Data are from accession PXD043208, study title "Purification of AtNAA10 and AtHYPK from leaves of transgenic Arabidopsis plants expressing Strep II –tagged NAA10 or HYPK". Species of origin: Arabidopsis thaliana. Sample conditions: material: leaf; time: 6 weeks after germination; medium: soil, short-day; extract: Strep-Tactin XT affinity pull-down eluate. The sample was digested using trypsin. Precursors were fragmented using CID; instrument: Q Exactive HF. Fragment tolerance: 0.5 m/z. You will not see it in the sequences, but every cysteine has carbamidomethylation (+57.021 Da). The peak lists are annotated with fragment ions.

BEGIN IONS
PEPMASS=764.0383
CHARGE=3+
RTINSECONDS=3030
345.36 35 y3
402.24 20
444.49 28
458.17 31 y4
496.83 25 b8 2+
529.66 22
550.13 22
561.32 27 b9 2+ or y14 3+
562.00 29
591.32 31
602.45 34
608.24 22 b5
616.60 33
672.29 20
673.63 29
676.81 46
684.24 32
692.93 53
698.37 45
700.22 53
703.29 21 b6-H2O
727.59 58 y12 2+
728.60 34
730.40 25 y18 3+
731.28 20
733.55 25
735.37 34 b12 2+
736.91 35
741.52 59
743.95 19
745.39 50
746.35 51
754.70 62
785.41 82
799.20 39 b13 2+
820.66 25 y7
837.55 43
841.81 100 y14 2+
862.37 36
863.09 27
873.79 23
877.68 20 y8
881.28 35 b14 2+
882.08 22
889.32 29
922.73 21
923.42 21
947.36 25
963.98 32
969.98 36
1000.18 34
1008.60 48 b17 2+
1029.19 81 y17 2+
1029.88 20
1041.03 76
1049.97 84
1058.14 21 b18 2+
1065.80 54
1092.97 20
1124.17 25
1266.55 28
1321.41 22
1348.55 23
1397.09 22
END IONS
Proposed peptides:
- TMNNFLDREQYGQYALAVR via the M+1 peak - medium, 80%
- TMNNFLDREQ[+0.9840]YGQYALAVR - very low, 10%
Protein: Desmoglein-1 (DSG1, Q02413); Organism: Homo sapiens